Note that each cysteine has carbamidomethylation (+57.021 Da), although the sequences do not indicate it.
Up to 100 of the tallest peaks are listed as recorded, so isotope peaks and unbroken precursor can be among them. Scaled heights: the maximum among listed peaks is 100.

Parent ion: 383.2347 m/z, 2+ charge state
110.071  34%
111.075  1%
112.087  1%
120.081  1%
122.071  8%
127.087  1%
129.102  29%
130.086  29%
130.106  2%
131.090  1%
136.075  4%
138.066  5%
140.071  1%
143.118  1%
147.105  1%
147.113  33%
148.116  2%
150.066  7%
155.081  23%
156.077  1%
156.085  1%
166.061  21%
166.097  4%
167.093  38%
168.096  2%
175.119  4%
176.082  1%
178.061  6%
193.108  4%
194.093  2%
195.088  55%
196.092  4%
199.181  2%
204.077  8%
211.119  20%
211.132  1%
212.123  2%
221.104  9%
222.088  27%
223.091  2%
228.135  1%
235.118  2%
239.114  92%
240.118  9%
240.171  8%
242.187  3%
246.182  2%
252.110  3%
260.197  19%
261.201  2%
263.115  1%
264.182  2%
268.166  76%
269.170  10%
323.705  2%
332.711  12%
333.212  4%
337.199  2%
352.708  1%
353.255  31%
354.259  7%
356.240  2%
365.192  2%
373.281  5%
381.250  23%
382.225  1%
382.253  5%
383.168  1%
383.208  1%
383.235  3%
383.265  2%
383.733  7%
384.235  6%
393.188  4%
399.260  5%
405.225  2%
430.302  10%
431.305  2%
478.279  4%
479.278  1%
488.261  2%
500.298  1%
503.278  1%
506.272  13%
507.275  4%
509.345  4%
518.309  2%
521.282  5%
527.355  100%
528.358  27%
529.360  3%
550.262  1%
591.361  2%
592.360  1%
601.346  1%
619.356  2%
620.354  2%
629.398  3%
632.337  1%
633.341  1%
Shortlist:
1. THPGLIK, probability 0.99
Modifications: none
Mass error: +0.5 ppm
Matched intensity: 66%
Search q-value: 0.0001
Organism: Dehalobacter restrictus
Neutral mass: 764.455 Da
Annotation: [(110.071, "imm H"), (111.075, "imm H isotope"), (127.087, "internal-PG-CO"), (129.102, "y1-H2O"), (130.086, "y1-NH3"), (130.106, "y1-H2O isotope"), (131.090, "y1-NH3 isotope"), (147.113, "y1"), (148.116, "y1 isotope"), (155.081, "internal-PG"), (156.085, "internal-PG isotope"), (211.119, "a2"), (212.123, "a2 isotope"), (221.104, "b2-H2O"), (235.118, "internal-HP"), (239.114, "b2"), (240.118, "b2 isotope"), (242.187, "y2-H2O"), (260.197, "y2"), (261.201, "y2 isotope"), (264.182, "y5++"), (268.166, "internal-PGL"), (269.170, "internal-PGL isotope"), (332.711, "y6++"), (333.212, "y6++ isotope"), (373.281, "y3"), (381.250, "internal-PGLI"), (382.253, "internal-PGLI isotope"), (383.235, "precursor++"), (393.188, "b4"), (405.225, "internal-HPGL"), (430.302, "y4"), (431.305, "y4 isotope"), (478.279, "a5"), (479.278, "a5 isotope"), (488.261, "b5-H2O"), (506.272, "b5"), (507.275, "b5 isotope"), (527.355, "y5"), (528.358, "y5 isotope"), (529.360, "y5 2nd isotope"), (591.361, "a6"), (592.360, "a6 isotope"), (601.346, "b6-H2O"), (619.356, "b6")]
Another precursor seems to contribute: HGGIVGVK (2+), giving b2 195.088, y2 246.182, b3 252.110, b4 365.192, b6 521.282, b7 620.354, y7 629.398

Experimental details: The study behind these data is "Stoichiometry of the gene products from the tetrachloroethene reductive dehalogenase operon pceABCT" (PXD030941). The sample was prepared from Dehalobacter restrictus. Cleavage enzyme: trypsin. Instrument and fragmentation method: Orbitrap Exploris 480, HCD.